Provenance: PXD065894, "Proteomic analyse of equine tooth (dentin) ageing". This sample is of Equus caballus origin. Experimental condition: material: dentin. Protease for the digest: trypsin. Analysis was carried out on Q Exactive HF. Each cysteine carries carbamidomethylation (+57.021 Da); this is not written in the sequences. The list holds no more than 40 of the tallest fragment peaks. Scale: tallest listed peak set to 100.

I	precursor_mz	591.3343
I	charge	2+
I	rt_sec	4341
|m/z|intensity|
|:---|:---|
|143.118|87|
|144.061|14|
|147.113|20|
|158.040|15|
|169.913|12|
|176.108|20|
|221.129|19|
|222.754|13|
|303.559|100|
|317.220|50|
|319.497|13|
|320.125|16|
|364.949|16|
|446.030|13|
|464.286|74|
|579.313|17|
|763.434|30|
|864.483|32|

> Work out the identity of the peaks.
ion	m/z
y1	147.113
y3	317.220
y4	464.286
y5	579.313
y7	763.434
y8	864.483
a2	143.118
int DFG	320.125

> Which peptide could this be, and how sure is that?
GLFTAIDFGLK, firm, 99%

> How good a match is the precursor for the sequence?
A theoretical m/z of 591.3319 puts the error at +4.1 ppm.

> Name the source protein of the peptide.
Sphingomyelin phosphodiesterase (SMPD1, F6PH25), residues 289 to 299.

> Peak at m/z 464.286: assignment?
m/z 464.286 corresponds to y4, i.e. the last 4 residues (FGLK), charge 1+.

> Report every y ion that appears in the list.
y1, y3, y4, y5, y7 and y8.